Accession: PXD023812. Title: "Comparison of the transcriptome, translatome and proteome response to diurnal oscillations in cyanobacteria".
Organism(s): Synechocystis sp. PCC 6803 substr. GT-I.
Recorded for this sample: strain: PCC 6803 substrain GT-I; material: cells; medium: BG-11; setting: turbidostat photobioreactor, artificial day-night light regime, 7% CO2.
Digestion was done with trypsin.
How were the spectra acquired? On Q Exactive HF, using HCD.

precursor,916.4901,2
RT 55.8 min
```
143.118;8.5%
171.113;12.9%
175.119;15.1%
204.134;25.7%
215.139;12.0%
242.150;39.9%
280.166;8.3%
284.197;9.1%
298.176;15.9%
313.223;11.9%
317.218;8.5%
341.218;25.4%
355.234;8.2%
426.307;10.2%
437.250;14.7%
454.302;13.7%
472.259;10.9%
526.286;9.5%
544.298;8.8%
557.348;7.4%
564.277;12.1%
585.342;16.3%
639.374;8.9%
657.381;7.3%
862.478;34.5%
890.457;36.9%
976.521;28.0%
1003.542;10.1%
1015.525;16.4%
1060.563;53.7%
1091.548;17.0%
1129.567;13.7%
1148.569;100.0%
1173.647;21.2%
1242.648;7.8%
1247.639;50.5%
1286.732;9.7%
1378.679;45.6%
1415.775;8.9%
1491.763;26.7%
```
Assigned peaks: 175.119 (y1 +R); 437.250 (y3 +YV); 862.478 (y8); 976.521 (y9 +N); 1091.548 (y10 +D); 1148.569 (y11 +G); 1247.639 (y12 +V); 1378.679 (y13 +M); 1491.763 (y14 +L); 171.113 (b2 +GL); 242.150 (b3 +A); 341.218 (b4 +V); 454.302 (b5 +L); 585.342 (b6 +M); 143.118 (a2); 313.223 (a4); 426.307 (a5); 557.348 (a6); 284.197 (int. LAV)
Top candidate: GLAVLMVGDNPASAVYVR (confidence 0.99)
Mods: none | Calculated mass: 1830.9662 Da | Precursor error: -0.3 ppm | Bonds covered: 11 of 17 | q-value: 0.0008 | Species: Synechocystis sp. | Cleavage: one end was not made by the enzyme